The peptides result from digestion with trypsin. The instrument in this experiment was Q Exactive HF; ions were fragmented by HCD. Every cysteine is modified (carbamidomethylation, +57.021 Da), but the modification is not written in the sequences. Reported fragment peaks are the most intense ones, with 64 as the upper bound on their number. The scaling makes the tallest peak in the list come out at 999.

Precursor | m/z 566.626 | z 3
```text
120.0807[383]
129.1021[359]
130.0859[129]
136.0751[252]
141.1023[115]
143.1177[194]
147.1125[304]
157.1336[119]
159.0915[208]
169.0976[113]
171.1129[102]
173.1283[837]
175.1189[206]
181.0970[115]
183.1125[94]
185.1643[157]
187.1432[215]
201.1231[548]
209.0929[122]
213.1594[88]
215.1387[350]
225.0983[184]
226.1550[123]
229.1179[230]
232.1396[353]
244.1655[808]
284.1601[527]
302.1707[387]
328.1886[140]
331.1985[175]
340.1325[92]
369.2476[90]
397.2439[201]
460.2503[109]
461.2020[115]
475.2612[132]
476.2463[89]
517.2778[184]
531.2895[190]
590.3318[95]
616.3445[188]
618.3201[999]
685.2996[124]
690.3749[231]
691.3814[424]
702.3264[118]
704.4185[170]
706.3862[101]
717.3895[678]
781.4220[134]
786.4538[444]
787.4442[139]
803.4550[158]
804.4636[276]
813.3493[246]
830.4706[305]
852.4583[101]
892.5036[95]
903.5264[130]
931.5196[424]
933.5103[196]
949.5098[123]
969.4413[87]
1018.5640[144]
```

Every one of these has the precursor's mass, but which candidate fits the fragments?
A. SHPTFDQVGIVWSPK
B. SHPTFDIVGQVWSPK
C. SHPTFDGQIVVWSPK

The answer is A, SHPTFDQVGIVWSPK. Matched b and y ions: 10 for A, 7 for B and 7 for C.

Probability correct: 0.99
Fragment matches:
147.1125  y1
244.1655  y2
331.1985  y3
517.2778  y4
616.3445  y5
786.4538  y7
225.0983  b2
685.2996  b6
813.3493  b7
969.4413  b9
129.1021  y1-H2O
130.0859  y1-NH3
226.1550  y2-H2O
369.2476  internal VGIV
461.2020  internal PTFD
120.0807  Imm-F
159.0915  Imm-W